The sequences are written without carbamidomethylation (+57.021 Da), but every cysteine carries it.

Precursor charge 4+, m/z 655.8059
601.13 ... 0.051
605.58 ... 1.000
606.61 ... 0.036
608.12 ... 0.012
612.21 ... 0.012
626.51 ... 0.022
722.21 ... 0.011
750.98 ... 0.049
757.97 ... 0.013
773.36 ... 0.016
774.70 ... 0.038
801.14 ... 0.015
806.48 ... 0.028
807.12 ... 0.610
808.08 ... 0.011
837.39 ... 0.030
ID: TTPASSEAPEKDNFGSDISATTKHE (0.60)
What each peak is: {"y23+++": 807.12}

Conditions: The sample derives from Schizosaccharomyces pombe OY26. Sample details: strain: oy26; material: whole cell lysate; extract: in-gel digest with GluC. Proteolytic enzyme: Glu-C. The instrument in this experiment was LTQ Orbitrap Elite; ions were fragmented by CID. MS2 resolution: low (0.5 m/z tolerance).